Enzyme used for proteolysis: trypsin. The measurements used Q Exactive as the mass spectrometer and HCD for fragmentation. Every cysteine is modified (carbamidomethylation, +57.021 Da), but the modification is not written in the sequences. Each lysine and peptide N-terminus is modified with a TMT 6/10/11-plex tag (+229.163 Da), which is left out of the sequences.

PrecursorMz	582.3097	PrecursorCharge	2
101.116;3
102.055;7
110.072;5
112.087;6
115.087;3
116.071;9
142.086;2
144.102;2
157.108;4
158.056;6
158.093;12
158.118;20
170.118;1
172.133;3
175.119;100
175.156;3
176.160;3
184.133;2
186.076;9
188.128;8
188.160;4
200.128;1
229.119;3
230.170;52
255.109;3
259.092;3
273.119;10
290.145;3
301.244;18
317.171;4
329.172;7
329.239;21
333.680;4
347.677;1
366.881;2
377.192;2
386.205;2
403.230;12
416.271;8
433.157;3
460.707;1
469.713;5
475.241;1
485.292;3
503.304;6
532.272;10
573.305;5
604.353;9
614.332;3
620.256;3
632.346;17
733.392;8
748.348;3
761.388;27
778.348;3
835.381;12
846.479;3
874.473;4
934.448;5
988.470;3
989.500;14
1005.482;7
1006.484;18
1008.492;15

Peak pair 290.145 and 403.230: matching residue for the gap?
The gap comes to 113.085. The residue that fits is leucine or isoleucine (L/I), residue mass 113.084.

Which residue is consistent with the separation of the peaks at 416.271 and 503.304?
Gap of 87.033 observed, consistent with residue mass 87.032 for serine (S).

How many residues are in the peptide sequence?
8 residues.

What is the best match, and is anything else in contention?
  VSSEELDR (99%)

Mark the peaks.
- 175.119: y1 +R
- 290.145: y2 +D
- 403.230: y3 +L
- 532.272: y4 +E
- 748.348: y6 +SE
- 835.381: y7 +S
- 329.239: b1 +V
- 416.271: b2 +S
- 503.304: b3 +S
- 632.346: b4 +E
- 761.388: b5 +E
- 874.473: b6 +L
- 989.500: b7 +D
- 157.108: y1-H2O
- 158.093: y1-NH3
- 273.119: y2-NH3
- 386.205: y3-NH3
- 485.292: b3-H2O
- 614.332: b4-H2O
- 301.244: a1
- 604.353: a4
- 733.392: a5
- 846.479: a6
- 573.305: prec-H2O++
- 229.119: int. LD
- 259.092: int. EE
- 433.157: int. SSEE
- 102.055: E immonium
- 112.087: R-NH3 immonium
- 230.170: intact tag